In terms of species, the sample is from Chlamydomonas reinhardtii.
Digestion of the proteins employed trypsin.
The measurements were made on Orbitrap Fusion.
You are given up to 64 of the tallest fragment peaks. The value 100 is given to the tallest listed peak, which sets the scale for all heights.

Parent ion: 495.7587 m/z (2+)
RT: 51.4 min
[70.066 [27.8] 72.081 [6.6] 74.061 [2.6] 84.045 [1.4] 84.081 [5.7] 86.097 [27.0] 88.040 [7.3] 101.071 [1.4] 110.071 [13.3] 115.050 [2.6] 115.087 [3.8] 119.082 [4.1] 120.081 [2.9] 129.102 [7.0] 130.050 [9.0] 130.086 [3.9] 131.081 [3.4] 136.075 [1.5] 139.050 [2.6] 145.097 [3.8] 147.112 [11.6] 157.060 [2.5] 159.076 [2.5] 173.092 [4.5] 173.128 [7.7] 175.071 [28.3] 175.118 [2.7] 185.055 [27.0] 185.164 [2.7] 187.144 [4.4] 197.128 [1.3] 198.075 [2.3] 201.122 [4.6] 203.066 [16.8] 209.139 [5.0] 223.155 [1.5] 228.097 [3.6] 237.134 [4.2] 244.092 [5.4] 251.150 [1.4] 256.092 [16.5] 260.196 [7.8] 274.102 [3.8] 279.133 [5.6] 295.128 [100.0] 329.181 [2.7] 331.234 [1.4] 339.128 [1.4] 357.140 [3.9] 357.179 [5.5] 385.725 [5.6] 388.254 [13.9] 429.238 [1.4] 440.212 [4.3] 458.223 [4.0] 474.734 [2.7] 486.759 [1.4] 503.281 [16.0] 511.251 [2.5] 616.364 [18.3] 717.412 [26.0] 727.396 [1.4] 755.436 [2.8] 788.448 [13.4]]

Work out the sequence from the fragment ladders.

The neutral mass calculated from the precursor m/z 495.7587 and charge 2+ is 989.503 Da.

From the C-terminus, the y series, with water plus one proton (19.018) as its origin:
y1 147.112: +128.094 = K
y2 260.196: +113.084 = L/I
y3 331.234: +71.038 = A
y4 388.254: +57.020 = G
y5 503.281: +115.027 = D
y6 616.364: +113.083 = L/I
y7 717.412: +101.048 = T
y8 788.448: +71.036 = A
The whole peptide (MH+) lies 202.06 above the last y ion, matching a gap, perhaps A + M, or C + V, or D + S

The b ions, taken from the N-terminus, build up from a proton (1.007):
b2 203.066: +202.059 = a gap, perhaps A + M, or C + V, or D + S
b3 274.102: +71.036 = A

So far the sequence reads [202.059]ATLDGALK, with masses in place of the unread parts. L stands for leucine or isoleucine, which have the same mass.

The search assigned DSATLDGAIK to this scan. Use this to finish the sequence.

The gap of 202.059 is DS, calculated 202.059.
Calculated mass 989.503 Da; observed 989.503 Da.

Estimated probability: 99%
Identified fragments:
- 147.11: y1
- 260.20: y2
- 331.23: y3
- 388.25: y4
- 503.28: y5
- 616.36: y6
- 717.41: y7
- 788.45: y8
- 203.07: b2
- 274.10: b3
- 129.10: y1-H2O
- 130.09: y1-NH3
- 385.73: y8-H2O 2+
- 429.24: y9-H2O 2+
- 185.06: b2-H2O
- 256.09: b3-H2O
- 357.14: b4-H2O
- 88.04: a1
- 175.07: a2
- 131.08: internal-SA-CO
- 145.10: internal-AT-CO
- 159.08: internal-SA
- 173.09: internal-AT
- 244.09: internal-DGA
- 357.18: internal-LDGA
- 74.06: imm T
- 84.08: imm K-NH3
- 86.10: imm L/I